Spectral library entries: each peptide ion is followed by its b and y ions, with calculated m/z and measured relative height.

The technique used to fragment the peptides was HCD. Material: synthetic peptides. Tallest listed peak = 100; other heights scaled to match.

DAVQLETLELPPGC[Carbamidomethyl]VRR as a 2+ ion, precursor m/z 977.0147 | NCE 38
- 175.119/65 <y1>
- 187.071/52 <b2>
- 286.140/93 <b3>
- 331.220/3 <y2>
- 414.198/52 <b4>
- 477.769/20 <y8²⁺>
- 527.282/35 <b5>
- 542.290/3 <y9²⁺>
- 598.832/10 <y10²⁺>
- 647.341/4 <y5>
- 649.356/48 <y11²⁺>
- 656.325/16 <b6>
- 713.877/4 <y12²⁺>
- 744.393/14 <y6>
- 757.373/17 <b7>
- 770.419/14 <y13²⁺>
- 834.448/22 <y14²⁺>
- 841.446/87 <y7>
- 870.457/6 <b8>
- 883.983/6 <y15²⁺>
- 919.501/100 <y16²⁺>
- 954.530/32 <y8>
- 999.499/4 <b9>
- 1083.573/12 <y9>
- 1196.657/4 <y10>
- 1297.704/10 <y11>

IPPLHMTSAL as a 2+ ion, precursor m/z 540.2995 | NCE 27
- 132.102/24 <y1>
- 203.139/14 <y2>
- 211.144/33 <b2>
- 290.171/4 <y3>
- 308.197/2 <b3>
- 391.219/1 <y4>
- 395.718/2 <b7²⁺>
- 435.231/2 <y8²⁺>
- 439.234/3 <b8²⁺>
- 474.752/10 <b9²⁺>
- 483.758/93 <y9²⁺>
- 522.259/3 <y5>
- 558.340/2 <b5>
- 659.318/9 <y6>
- 689.380/3 <b6>
- 772.402/3 <y7>
- 790.428/4 <b7>
- 869.455/100 <y8>
- 877.460/5 <b8>
- 948.497/12 <b9>
- 966.508/32 <y9>

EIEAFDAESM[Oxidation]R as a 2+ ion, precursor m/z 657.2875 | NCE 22
- 175.119/4 <y1>
- 243.134/32 <b2>
- 322.154/4 <y2>
- 372.177/24 <b3>
- 409.186/29 <y3>
- 436.184/8 <y7²⁺>
- 443.214/19 <b4>
- 471.703/7 <y8²⁺>
- 536.224/23 <y9²⁺>
- 538.229/28 <y4>
- 590.282/11 <b5>
- 592.766/3 <y10²⁺>
- 609.266/39 <y5>
- 705.309/5 <b6>
- 724.293/100 <y6>
- 776.346/3 <b7>
- 871.361/79 <y7>
- 905.389/3 <b8>
- 942.399/47 <y8>
- 1071.441/45 <y9>

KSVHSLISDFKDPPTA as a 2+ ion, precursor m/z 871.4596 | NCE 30
- 191.103/2 <y2>
- 288.155/18 <y3>
- 315.203/2 <b3>
- 385.208/100 <y4>
- 452.262/9 <b4>
- 500.235/5 <y5>
- 539.294/4 <b5>
- 628.330/2 <y6>
- 652.378/7 <b6>
- 679.359/3 <b12²⁺>
- 714.362/4 <y13²⁺>
- 727.886/6 <b13²⁺>
- 765.462/10 <b7>
- 775.398/5 <y7>
- 776.412/3 <b14²⁺>
- 807.412/1 <y15²⁺>
- 826.936/4 <b15²⁺>
- 852.494/2 <b8>
- 890.425/1 <y8>
- 967.521/7 <b9>
- 977.457/4 <y9>
- 1090.542/2 <y10>
- 1114.589/4 <b10>
- 1242.684/3 <b11>
- 1290.658/2 <y12>
- 1357.711/14 <b12>

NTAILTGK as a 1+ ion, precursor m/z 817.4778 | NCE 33
- 147.113/6 <y1>
- 204.134/17 <y2>
- 216.098/98 <b2>
- 287.135/100 <b3>
- 305.182/59 <y3>
- 400.219/81 <b4>
- 418.266/70 <y4>
- 513.303/16 <b5>
- 531.350/25 <y5>
- 602.387/14 <y6>
- 614.351/7 <b6>
- 671.372/2 <b7>
- 703.435/5 <y7>